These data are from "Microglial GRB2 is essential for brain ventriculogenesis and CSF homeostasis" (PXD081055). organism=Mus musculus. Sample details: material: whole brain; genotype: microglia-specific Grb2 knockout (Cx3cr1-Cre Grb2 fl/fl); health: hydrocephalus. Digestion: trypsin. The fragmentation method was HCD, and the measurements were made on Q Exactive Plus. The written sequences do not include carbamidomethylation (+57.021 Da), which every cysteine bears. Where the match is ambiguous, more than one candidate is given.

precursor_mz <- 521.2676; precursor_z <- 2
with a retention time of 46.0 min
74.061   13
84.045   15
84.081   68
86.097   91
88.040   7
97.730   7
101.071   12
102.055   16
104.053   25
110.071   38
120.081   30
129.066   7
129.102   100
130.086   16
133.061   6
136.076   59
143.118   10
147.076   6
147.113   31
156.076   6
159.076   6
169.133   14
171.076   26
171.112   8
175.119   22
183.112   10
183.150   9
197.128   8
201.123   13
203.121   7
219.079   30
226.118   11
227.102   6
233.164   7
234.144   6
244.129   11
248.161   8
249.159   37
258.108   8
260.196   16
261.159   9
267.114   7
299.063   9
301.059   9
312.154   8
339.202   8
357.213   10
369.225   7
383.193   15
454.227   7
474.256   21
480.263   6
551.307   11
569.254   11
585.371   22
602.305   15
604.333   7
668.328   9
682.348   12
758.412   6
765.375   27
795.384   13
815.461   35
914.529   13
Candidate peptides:
#1 YIPVDSYGK	high
Modified residues: none; Mass error: +2.7 ppm; Explained intensity: 43%; Bond coverage: 5 of 8; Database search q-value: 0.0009; Order not fixed by the main ion series: Y1-I2, S6-G8
Annotated peaks: y1-H2O+ at 129.102; L/I immonium at 86.097; K-NH3 immonium at 84.081; Y immonium at 136.076; a2+ at 249.159; y1+ at 147.113; y7+ at 765.375; y1-NH3+ at 130.086; y7++ at 383.193; y5+ at 569.254; y6+ at 668.328; internal PVD at 312.154; D immonium at 88.040; y4+ at 454.227